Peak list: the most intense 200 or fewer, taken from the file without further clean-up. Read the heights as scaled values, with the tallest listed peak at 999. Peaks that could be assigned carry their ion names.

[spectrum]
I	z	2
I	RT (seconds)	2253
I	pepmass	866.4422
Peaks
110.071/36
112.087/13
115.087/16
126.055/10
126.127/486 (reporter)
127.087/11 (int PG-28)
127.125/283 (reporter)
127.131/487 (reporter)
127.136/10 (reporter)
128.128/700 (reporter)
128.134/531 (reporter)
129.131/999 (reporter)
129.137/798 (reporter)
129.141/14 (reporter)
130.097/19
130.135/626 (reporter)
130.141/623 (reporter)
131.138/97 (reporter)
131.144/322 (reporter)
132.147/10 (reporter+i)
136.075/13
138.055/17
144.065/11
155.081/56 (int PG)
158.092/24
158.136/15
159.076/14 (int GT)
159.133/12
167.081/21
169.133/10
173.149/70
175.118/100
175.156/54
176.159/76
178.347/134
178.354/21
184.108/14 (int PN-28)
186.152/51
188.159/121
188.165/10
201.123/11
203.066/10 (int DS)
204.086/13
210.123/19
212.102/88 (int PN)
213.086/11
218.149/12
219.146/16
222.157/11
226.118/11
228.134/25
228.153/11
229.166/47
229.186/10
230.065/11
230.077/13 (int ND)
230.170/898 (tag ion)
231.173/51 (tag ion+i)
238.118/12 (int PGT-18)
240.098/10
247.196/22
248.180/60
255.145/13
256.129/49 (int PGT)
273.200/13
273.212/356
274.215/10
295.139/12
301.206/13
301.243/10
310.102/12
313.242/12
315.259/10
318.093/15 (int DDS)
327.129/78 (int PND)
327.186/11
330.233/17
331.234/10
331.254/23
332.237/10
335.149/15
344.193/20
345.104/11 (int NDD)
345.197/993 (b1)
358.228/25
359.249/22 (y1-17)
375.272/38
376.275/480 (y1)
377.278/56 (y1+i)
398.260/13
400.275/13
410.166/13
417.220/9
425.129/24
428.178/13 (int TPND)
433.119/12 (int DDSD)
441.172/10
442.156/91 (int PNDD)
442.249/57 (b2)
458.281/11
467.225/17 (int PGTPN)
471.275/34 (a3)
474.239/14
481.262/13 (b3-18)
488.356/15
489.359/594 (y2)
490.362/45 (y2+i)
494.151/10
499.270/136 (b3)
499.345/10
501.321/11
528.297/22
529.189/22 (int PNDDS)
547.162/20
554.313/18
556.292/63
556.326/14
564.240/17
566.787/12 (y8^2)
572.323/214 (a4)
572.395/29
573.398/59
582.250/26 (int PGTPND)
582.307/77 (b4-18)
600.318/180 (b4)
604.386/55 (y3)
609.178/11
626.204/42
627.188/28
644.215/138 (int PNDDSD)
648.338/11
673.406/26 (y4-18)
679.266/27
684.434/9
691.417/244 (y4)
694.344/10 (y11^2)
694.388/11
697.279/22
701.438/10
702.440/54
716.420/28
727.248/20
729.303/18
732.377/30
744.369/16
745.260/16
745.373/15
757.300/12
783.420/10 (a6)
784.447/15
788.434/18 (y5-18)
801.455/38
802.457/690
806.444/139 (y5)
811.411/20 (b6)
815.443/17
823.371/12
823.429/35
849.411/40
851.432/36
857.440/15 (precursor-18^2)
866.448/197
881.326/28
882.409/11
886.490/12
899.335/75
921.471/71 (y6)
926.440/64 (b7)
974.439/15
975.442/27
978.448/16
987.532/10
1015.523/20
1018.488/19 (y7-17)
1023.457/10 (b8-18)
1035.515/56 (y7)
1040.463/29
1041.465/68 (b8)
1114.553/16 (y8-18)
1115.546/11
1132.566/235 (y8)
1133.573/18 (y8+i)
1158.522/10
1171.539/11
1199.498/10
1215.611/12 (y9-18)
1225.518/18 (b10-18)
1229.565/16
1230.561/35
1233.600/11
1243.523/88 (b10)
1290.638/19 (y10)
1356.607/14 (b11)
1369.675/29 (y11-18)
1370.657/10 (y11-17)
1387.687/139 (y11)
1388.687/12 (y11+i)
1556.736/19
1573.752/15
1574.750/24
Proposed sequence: (tmt)-DPGTPNDDSDIK(tmt)
ID confidence: 99%
Calculated monoisotopic mass: 1730.8729 Da | Precursor mass error: -1.7 ppm | Bonds covered: 11 of 11 | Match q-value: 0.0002 | Observed mass: 1730.870 Da

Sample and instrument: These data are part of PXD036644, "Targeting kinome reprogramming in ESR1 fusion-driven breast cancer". The study's record names Homo sapiens and Mus musculus. The peptides result from digestion with trypsin. Peptides were fragmented with HCD and the spectra were recorded on LTQ Orbitrap.